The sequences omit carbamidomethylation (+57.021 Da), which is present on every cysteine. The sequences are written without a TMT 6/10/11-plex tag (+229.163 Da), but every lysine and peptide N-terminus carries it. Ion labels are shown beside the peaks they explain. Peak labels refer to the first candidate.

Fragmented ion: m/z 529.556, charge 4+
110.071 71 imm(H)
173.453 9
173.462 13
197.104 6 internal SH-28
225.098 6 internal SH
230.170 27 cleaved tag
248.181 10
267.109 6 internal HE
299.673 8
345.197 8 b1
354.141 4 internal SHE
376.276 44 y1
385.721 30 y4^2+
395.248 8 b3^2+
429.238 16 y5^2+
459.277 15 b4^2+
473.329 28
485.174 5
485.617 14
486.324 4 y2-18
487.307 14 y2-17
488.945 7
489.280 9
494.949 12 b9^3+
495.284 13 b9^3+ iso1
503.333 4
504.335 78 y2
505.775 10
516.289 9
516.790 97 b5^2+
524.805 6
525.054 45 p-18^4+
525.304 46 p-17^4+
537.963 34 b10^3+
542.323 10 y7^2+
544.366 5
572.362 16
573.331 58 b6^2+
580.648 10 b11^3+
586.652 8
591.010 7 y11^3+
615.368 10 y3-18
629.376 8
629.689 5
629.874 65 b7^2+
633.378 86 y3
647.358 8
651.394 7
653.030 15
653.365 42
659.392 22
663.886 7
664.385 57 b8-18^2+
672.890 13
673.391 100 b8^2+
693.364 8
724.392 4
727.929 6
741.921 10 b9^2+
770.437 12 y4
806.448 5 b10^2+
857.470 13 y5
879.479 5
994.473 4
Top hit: DSKQDLLSHEQK
Estimated probability: 0.99
Formula: C83[13C]12H158N21[15N]3O29; Calculated monoisotopic mass: 2114.1940 Da; Matched intensity: 77%; Bond coverage: 10 of 11; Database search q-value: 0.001; Protein: Semenogelin-2 (SEMG2, Q02383); Location: 532-543; Species: Homo sapiens; Observed mass: 2114.195 Da

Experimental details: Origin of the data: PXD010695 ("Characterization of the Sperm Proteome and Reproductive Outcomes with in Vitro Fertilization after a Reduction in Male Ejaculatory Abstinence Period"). Species sampled: Homo sapiens. The sample: material: sperm from semen; clinical group: normal. The digestion used trypsin. Setup: Orbitrap Fusion, HCD.